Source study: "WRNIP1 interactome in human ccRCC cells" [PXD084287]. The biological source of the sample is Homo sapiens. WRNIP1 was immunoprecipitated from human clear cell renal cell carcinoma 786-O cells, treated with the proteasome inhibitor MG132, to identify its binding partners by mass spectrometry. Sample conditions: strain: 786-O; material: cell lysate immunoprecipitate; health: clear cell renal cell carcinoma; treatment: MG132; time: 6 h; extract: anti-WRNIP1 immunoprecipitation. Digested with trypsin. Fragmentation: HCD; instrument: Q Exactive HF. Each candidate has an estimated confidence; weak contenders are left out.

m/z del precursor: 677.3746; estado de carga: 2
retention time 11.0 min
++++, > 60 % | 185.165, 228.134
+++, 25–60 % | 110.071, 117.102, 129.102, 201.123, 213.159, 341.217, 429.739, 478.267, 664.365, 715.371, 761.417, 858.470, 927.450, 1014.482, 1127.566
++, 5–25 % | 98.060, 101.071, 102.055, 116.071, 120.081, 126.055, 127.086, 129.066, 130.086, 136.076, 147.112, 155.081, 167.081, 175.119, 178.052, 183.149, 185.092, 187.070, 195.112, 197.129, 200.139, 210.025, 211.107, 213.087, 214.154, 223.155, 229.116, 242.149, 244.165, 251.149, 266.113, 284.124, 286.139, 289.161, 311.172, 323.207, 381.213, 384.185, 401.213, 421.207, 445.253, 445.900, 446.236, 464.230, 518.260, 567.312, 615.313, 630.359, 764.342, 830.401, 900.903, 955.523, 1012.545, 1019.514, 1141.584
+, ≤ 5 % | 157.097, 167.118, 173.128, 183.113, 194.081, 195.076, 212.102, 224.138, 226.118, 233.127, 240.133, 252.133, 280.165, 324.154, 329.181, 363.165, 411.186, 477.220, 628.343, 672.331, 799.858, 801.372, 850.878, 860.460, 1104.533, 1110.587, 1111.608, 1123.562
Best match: LVEGPPPPPEPPK - very high
Theoretical neutral mass: 1352.7340 Da
Precursor error: +0.5 ppm
Cleavages seen: 10 of 12
Observed mass: 1352.735 Da
Identified fragments:
- immonium E, 102.06
- y1-H2O, 129.10
- y1-NH3, 130.09
- y1, 147.11
- a2, 185.17
- b2, 213.16
- y2, 244.17
- internal GPP, 252.13
- internal EGP-H2O, 266.11
- internal EGP, 284.12
- internal VEG, 286.14
- y3-H2O, 323.21
- internal PPE, 324.15
- y3, 341.22
- y7 2+, 381.21
- internal PPPE, 421.21
- y8 2+, 429.74
- y9 2+, 478.27
- internal PPPPE, 518.26
- y5, 567.31
- internal PPPPPE, 615.31
- y6, 664.37
- y7, 761.42
- y8, 858.47
- y9, 955.52
- y10, 1012.55
- b11, 1110.59
- y11, 1141.58